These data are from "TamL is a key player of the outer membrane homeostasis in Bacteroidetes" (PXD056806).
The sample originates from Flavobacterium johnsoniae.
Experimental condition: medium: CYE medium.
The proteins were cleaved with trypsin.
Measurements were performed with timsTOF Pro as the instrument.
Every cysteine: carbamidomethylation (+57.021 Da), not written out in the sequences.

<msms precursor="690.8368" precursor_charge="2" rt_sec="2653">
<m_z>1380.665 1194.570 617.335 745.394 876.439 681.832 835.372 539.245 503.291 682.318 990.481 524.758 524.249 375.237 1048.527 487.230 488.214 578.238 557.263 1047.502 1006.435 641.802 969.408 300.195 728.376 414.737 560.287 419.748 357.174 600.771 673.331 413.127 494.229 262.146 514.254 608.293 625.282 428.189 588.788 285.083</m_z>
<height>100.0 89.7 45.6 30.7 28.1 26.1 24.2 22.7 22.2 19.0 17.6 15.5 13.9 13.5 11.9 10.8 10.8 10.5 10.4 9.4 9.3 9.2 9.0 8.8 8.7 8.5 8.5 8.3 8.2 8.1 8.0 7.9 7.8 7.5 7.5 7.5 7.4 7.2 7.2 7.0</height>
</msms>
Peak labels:
1380.665,parent
1194.570,y10
617.335,y5
745.394,y6
876.439,y7
681.832,parent-H2O^2
503.291,y4
682.318,parent-NH3^2
990.481,y8
524.249,y9^2
375.237,y3
487.230,b5-H2O
488.214,b5-NH3
1047.502,y9
1006.435,b9
728.376,y6-NH3
588.788,y10-H2O^2
Sequence: VSFGNMQNQISR [almost certain, 99%]
Modifications: none | Molecular formula: C57H93N19O19S | Monoisotopic mass: 1379.6616 Da | Intensity explained: 67% | Backbone bonds with an ion: 8 of 11 | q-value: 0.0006 | Source protein: Porin (SAMN05444388_101124, A0A1M5FVJ1) | Protein positions: 21-32